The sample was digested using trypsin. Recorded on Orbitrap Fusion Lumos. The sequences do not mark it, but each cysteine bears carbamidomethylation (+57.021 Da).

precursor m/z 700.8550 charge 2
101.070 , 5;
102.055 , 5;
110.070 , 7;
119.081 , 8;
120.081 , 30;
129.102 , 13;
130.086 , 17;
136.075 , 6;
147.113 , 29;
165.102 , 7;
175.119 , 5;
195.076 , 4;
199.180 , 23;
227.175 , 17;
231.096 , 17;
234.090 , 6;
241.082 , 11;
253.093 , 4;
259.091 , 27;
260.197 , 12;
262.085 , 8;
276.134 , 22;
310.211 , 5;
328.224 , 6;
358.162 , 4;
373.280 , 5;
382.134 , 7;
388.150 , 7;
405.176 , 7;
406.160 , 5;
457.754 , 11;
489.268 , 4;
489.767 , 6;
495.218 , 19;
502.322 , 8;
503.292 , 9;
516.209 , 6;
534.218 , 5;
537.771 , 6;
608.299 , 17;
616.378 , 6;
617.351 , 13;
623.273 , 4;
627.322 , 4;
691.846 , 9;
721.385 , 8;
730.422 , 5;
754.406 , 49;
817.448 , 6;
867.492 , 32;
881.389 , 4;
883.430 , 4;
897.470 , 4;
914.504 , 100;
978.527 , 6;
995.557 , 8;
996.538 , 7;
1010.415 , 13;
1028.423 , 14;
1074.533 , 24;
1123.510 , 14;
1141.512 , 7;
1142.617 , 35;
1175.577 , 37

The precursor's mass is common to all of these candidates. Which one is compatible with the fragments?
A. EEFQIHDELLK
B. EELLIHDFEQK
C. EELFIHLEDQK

A, namely EEFQIHDELLK. Totals of matched b and y ions: 14 for A, 3 for B and 3 for C.

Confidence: almost certain, 99%
Marked peaks:
147.113: y1
260.197: y2
373.280: y3
502.322: y4
617.351: y5
754.406: y6
867.492: y7
995.557: y8
1142.617: y9
259.091: b2
406.160: b3
534.218: b4
1028.423: b8
1141.512: b9
129.102: y1-H2O
130.086: y1-NH3
978.527: y8-NH3
489.268: y8-H2O(2+)
489.767: y8-NH3(2+)
627.322: y10-H2O(2+)
241.082: b2-H2O
388.150: b3-H2O
516.209: b4-H2O
1010.415: b8-H2O
1123.510: b9-H2O
102.055: a1
231.096: a2
691.846: precursor-H2O(2+)
199.180: int LL-CO
227.175: int LL
253.093: int HD
276.134: int FQ
358.162: int DEL
382.134: int HDE
405.176: int EFQ
495.218: int IHDE
101.070: imm. Q
110.070: imm. H
120.081: imm. F